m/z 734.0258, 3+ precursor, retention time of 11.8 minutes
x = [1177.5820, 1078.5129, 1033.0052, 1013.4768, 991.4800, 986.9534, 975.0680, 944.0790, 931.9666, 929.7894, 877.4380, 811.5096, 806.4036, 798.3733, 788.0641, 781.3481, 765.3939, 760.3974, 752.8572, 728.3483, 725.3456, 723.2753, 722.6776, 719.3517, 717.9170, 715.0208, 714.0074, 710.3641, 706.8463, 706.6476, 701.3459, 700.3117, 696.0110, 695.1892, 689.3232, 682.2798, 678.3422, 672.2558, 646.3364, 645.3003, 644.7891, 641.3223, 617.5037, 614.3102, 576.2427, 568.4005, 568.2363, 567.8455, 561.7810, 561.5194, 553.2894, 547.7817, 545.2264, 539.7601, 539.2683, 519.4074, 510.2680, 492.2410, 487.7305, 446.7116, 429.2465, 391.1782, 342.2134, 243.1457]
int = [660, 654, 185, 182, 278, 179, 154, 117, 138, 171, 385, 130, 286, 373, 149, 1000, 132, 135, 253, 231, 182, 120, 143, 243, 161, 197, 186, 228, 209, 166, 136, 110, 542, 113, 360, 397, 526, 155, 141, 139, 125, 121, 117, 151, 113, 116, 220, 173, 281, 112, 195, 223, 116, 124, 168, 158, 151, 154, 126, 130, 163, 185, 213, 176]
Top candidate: HSEDVNVK[+114.0429]VSNAQSVTSER 99%
Elemental formula: C88H146N30O36
Explained intensity: 49%
Cleavages seen: 11 of 18
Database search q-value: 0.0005
From protein: Monocarboxylate transporter 2 (SLC16A7, O60669)
Species: Homo sapiens
Order taken from the database: H1-V5, S14-V15, T16-E18
Peak identities: internal VK[+114.0429] at 342.2134 | b7++ at 391.1782 | internal K[+114.0429]VS at 429.2465 | y9-NH3++ at 487.7305 | y4 at 492.2410 | y10++ at 539.7601 | b9++ at 561.7810 | b5 at 568.2363 | y6 at 678.3422 | b6 at 682.2798 | b12-NH3++ at 689.3232 | y12++ at 710.3641 | prec-NH3+++ at 728.3483 | b13-H2O++ at 752.8572 | b7 at 781.3481 | y7 at 806.4036 | y8 at 877.4380 | y9 at 991.4800 | b18++ at 1013.4768 | y10 at 1078.5129 | y11 at 1177.5820

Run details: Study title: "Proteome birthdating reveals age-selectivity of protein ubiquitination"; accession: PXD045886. This sample is of Homo sapiens origin. Sample details: treatment: vehicle (DMSO). The proteins had been digested by trypsin. MS/MS on Orbitrap Fusion Lumos, fragmentation by HCD.